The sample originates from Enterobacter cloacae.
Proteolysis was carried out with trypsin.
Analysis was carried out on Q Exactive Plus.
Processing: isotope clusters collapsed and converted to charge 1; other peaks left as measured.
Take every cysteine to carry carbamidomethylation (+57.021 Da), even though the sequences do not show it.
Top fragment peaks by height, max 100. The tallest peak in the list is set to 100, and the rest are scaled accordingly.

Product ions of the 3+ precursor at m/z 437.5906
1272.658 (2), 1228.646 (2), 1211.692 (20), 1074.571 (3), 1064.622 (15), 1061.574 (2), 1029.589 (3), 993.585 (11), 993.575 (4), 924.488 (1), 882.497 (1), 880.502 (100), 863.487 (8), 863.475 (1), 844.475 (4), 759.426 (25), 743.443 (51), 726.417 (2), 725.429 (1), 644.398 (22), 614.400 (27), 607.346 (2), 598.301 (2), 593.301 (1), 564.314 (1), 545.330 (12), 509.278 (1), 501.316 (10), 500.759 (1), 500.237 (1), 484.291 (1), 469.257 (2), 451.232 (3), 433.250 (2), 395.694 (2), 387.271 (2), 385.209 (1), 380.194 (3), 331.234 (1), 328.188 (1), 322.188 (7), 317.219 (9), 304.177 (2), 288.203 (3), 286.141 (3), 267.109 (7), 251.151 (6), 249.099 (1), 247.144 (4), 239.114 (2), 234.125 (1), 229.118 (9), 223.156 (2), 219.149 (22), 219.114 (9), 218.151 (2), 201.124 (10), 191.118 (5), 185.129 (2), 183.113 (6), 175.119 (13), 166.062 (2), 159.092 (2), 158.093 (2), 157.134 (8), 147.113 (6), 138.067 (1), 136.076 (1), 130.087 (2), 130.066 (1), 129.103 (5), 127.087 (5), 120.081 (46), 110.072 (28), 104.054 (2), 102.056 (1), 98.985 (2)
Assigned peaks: 175.119 y1 +R, 288.203 y2 +L, 387.271 y3 +V, 501.316 y4 +N, 614.400 y5 +L, 743.443 y6 +E, 880.502 y7 +H, 993.585 y8 +L, 1064.622 y9 +A, 1211.692 y10 +F, 247.144 b2 +VF, 924.488 b8, 158.093 y1-NH3, 484.291 y4-NH3, 725.429 y6-H2O, 726.417 y6-NH3, 863.475 y7-NH3, 219.149 a2, 157.134 int AL-CO, 185.129 int AL, 191.118 int FA-CO, 219.114 int FA, 223.156 int LH-CO, 239.114 int HE-CO, 249.099 int HE-H2O, 251.151 int LH, 267.109 int HE, 322.188 int ALH, 380.194 int LHE, 451.232 int ALHE, 469.257 int FALH, 102.056 E immonium, 110.072 H immonium, 120.081 F immonium
Proposed peptides: {"VFALHELNVLR": "99%"}
Theoretical neutral mass: 1309.7507 Da; Precursor error: -0.5 ppm; Cleavages seen: 10 of 10; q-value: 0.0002; Protein match: DUF523 and DUF1722 domain-containing protein (HWQ14_04650, A0A7H8UAX4); Taxon: Enterobacter cloacae; Neutral mass: 1309.750 Da; Residues the ladder does not order: none